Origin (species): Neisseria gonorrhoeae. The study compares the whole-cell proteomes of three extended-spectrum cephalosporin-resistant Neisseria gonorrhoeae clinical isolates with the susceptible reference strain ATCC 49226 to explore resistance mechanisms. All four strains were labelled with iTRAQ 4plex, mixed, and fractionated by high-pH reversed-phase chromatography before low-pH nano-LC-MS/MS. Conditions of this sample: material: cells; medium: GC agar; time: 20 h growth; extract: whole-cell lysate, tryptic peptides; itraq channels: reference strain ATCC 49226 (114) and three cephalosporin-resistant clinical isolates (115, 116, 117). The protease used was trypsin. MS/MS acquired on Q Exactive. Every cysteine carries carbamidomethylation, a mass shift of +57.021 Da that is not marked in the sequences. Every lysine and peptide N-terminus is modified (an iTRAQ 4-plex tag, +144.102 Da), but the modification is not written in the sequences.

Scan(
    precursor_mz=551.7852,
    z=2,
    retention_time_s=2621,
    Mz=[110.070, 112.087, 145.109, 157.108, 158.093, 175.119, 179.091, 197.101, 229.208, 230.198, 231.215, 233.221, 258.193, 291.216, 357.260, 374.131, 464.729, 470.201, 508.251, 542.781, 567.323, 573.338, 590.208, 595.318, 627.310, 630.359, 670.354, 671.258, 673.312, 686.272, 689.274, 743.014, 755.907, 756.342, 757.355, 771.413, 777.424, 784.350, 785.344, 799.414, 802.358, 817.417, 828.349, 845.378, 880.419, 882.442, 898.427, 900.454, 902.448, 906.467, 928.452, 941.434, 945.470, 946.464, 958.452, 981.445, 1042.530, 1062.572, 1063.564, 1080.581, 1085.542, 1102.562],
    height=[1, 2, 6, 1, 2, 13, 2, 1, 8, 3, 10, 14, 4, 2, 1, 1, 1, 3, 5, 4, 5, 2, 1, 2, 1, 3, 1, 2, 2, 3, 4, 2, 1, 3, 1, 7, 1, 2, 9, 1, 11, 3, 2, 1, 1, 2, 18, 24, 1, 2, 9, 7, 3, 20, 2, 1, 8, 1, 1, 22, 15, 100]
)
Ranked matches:
- LVSEGFER, carrying a sodium ion in place of a proton (+21.982 Da) at an undetermined site [about even, 40%]
Neutral mass: 1101.556 Da
Fragment annotation:
1102.562	parent
900.454	a7
175.119	y1
928.452	b7
771.413	a6
145.109	intact tag
567.323	a4
508.251	y4
258.193	b1
542.781	parent-H2O(2+)
230.198	a1
828.349	y7-NH3
595.318	b4
112.087	immonium R-NH3
158.093	y1-NH3
799.414	b6
357.260	b2
845.378	y7
157.108	y1-H2O